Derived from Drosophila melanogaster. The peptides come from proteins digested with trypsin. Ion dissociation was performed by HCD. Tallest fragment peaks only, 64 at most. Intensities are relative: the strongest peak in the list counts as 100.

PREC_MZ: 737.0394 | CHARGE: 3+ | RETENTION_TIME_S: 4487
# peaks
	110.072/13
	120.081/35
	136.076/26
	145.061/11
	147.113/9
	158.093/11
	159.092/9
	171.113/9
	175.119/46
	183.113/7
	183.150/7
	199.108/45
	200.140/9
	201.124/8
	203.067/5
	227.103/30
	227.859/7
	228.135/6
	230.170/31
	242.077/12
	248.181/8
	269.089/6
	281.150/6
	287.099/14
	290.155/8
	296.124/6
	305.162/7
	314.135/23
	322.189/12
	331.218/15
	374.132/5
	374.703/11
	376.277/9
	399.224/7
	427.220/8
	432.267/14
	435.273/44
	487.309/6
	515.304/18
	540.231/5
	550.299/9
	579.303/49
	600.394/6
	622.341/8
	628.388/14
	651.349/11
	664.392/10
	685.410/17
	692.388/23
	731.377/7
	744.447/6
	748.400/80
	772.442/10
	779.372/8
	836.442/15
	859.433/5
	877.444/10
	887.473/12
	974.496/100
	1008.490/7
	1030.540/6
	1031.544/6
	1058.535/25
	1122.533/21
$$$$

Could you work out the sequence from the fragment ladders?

The 3+ precursor ion, m/z 737.0394, has neutral mass 2208.096 Da.

y ions in order from the C-terminus, measured from water plus a proton (19.018):
y1 175.119: +156.101 = R
y2 322.189: +147.070 = F
y3 435.273: +113.084 = L/I
y4 550.299: +115.026 = D
y5 651.349: +101.050 = T
y6 748.400: +97.051 = P
y7 877.444: +129.044 = E
y8 974.496: +97.052 = P
From the final y ion to the whole peptide (MH+): 1234.61 = a gap, left open

b-ion series, N-terminus onward, starting at 1.007 (a proton):
b1 331.218: +330.211 = T with the terminal +229.16
b2 432.267: +101.049 = T
b3 579.303: +147.036 = M(+15.99)
b4 692.388: +113.085 = L/I
b6 836.442: +144.054 = a gap that fits G + S (order open)
b8 1008.490: +172.048 = a gap that fits D + G (order open)
b9 1122.533: +114.043 = N

The complement of y 974.496 lies 113.08 from b 1122.533: L/I

That gives (tmt)-TTM(ox)L[gap 144.054][gap 172.048]NLPEPTDLFR; these steps do not settle the rest. Each L may be isoleucine.

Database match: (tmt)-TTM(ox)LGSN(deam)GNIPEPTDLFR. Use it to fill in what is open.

144.054 Da is GS, whose residues add up to 144.053.
172.048 Da is N(deam)G, whose residues add up to 172.048.
Calculated mass 2208.094 Da; observed 2208.096 Da.

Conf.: high
Peak assignments:
mz,ion
175.119,y1
322.189,y2
435.273,y3
550.299,y4
651.349,y5
748.400,y6
374.703,y6++
877.444,y7
974.496,y8
331.218,b1
432.267,b2
579.303,b3
692.388,b4
836.442,b6
1008.490,b8
1122.533,b9
158.093,y1-NH3
305.162,y2-NH3
859.433,y7-H2O
515.304,b3-CH4SO
628.388,b4-CH4SO
685.410,b5-CH4SO
772.442,b6-CH4SO
887.473,b7-CH4SO
1058.535,b9-CH4SO
664.392,a4
145.061,internal-GS
171.113,internal-LG
199.108,internal-PT
200.140,internal-NI-CO
203.067,internal-SN(deam)
227.103,internal-PE
228.135,internal-NI
287.099,internal-N(deam)GN
296.124,internal-PTD-H2O
314.135,internal-PTD
374.132,internal-SN(deam)GN
427.220,internal-PTDL
540.231,internal-PEPTD
120.081,imm F
230.170,cleaved tag